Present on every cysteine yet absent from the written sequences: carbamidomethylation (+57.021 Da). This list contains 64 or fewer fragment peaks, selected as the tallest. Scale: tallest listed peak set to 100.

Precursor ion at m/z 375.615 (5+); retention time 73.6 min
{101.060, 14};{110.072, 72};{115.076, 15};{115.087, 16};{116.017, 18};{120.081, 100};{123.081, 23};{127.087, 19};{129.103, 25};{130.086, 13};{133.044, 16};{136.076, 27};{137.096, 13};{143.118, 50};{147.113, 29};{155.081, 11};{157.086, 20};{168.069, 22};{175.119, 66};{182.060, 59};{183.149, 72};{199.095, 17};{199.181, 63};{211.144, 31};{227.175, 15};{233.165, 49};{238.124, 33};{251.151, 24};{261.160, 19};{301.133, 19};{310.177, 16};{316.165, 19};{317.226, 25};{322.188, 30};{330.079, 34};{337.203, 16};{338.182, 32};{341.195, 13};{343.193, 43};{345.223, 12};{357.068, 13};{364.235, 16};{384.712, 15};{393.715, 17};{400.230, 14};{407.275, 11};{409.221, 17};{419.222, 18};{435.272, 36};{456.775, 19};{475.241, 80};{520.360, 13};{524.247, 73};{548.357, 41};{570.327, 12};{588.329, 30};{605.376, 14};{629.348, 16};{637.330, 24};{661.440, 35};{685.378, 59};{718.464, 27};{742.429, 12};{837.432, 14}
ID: LALHLLLGPCTPIHYR
Conf.: near certain, 98%
Share of listed intensity explained: 37% | Backbone bonds with an ion: 9 of 15 | From protein: Flavin-containing monooxygenase 5 (FMO5, P49326) | Residues: 459-474
Marked peaks: 110.07 -> immonium H, 133.04 -> immonium C(cam), 136.08 -> immonium Y, 175.12 -> y1, 238.12 -> y3 2+, 322.19 -> ALH internal, 338.18 -> y2, 343.19 -> y5 2+, 364.24 -> LHL internal, 384.71 -> y6-H2O 2+, 393.72 -> y6 2+, 407.28 -> b8-H2O 2+, 435.27 -> b4, 475.24 -> y3, 520.36 -> a5, 548.36 -> b5, 588.33 -> y4, 661.44 -> b6, 685.38 -> y5

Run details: Source species: Homo sapiens. Recorded for this sample: material: liver tissue; method: LC-MS/MS, Q Exactive HF. Protease used: trypsin. Which fragmentation method? HCD.